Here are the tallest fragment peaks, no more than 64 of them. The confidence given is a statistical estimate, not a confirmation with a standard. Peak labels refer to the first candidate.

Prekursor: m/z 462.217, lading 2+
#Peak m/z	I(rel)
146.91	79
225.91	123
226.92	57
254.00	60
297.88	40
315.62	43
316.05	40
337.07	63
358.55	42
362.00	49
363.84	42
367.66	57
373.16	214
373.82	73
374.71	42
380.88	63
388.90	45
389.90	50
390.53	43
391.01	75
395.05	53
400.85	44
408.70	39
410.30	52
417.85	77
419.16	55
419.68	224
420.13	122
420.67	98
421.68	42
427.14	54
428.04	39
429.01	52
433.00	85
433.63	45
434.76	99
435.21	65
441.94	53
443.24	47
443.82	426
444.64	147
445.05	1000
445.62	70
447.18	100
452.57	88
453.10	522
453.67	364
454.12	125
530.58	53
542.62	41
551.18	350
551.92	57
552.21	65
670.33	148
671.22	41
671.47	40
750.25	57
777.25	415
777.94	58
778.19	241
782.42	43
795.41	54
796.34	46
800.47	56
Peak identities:
146.91 → y1
373.16 → y3
395.05 → a3
453.10 → precursor-H2O++
551.18 → b4
777.25 → b6
795.41 → y6
Plausible peptides:
- QFM(+15.99)QEPK, probability 55%

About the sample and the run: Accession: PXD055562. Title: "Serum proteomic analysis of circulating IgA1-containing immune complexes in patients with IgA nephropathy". Source species: Homo sapiens. Digestion enzyme: trypsin. Spectra from LTQ Orbitrap Velos, fragmentation method CID. The fragment scans are low resolution (about ±0.5 m/z).